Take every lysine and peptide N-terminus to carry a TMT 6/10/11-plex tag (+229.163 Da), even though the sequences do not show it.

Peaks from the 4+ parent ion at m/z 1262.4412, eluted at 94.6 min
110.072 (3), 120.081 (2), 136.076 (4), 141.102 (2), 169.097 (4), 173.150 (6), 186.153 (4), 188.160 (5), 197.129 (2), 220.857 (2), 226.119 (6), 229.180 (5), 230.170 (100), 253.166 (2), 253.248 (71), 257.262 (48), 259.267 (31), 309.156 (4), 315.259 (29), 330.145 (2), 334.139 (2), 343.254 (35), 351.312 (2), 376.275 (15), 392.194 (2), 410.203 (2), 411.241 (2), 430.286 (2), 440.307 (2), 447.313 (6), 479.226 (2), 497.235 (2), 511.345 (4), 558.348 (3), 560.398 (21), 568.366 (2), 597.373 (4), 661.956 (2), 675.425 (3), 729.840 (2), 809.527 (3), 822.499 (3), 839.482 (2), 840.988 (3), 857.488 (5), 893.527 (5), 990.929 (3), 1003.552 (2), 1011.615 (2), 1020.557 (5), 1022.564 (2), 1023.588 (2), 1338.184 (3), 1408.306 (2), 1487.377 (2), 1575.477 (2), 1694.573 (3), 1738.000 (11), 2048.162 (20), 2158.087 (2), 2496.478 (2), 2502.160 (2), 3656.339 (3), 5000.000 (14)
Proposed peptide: LPAGTTSYLVNQDDEEDLRLVDLVIPVNGPGKFEAFDLAK
Probability correct: 0.90
Modifications: only the fixed ones; Formula: C220[13C]12H368N51[15N]3O70; Calculated monoisotopic mass: 5045.7210 Da; Cleavages seen: 16 of 39; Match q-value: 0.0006; Precursor neutral mass: 5045.736 Da
Ion assignments:
immonium F 120.081
immonium Y 136.076
PAG internal 226.119
tag ion 230.170
a1 315.259
AFD internal 334.139
b1 343.254
y1 376.275
y2-17 430.286
b2 440.307
y2 447.313
b3 511.345
y3 560.398
b4 568.366
y4 675.425
y5 822.499
b7-18 839.482
y11^2 840.988
b7 857.488
y6 893.527
b8 1020.557
y7 1022.564
y12 1738.000
y15 2048.162

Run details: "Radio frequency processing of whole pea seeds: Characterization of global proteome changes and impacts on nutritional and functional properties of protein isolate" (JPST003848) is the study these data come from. Organism(s): Lathyrus oleraceus subsp. oleraceus. The sample: material: seed protein isolate. Proteins were digested with trypsin. Recorded on Q Exactive.